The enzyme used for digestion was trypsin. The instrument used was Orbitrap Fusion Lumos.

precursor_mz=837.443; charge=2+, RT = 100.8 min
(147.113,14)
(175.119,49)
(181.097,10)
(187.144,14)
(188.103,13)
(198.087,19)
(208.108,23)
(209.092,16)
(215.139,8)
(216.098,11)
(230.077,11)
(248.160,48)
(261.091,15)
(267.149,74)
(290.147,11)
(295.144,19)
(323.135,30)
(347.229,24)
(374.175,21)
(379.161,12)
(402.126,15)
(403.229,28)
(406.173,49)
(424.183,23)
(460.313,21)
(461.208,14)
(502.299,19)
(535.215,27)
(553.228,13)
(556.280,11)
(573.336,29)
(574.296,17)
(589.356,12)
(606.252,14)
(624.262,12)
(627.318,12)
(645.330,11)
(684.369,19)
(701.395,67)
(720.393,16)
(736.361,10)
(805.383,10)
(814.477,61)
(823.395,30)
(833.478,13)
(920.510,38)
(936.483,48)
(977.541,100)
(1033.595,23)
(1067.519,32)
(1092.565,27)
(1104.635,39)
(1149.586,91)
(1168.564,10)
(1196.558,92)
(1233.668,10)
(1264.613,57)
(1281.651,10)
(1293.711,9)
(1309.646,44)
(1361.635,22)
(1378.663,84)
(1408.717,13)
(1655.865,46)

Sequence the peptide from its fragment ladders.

Precursor m/z = 837.443, charge = 2+, neutral mass = 1672.871 Da.

Reading from the C-terminal end, the y series starts at water plus a proton (19.018):
y1 147.113: +128.095 = K
y2 248.160: +101.047 = T
y3 347.229: +99.069 = V
y4 460.313: +113.084 = L/I
y5 589.356: +129.043 = E
y6 720.393: +131.037 = M
y7 833.478: +113.085 = L/I
y8 920.510: +87.032 = S
y9 1033.595: +113.085 = L/I
y10 1104.635: +71.040 = A
y11 1233.668: +129.033 = E
Between the last y ion and the whole peptide (MH+): 440.21 = an unread stretch

Combined: [440.21]EALSLMELVTK. These steps give only the mass of each gap. Read L as L or I.

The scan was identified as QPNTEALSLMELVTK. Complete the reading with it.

- QPNT: calculated 440.202, observed 440.21
Its calculated mass is 1672.871 Da, and the precursor gives 1672.871.

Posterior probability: 99%
Peaks accounted for:
mz,ion
147.113,y1
248.160,y2
347.229,y3
460.313,y4
589.356,y5
720.393,y6
833.478,y7
920.510,y8
1033.595,y9
1104.635,y10
1233.668,y11
208.108,b2-H2O
209.092,b2-NH3
323.135,b3-NH3
424.183,b4-NH3
553.228,b5-NH3
624.262,b6-NH3
736.361,b7-H2O
823.395,b8-H2O
936.483,b9-H2O
1067.519,b10-H2O
1196.558,b11-H2O
1309.646,b12-H2O
1408.717,b13-H2O
374.175,int. LME
461.208,int. SLME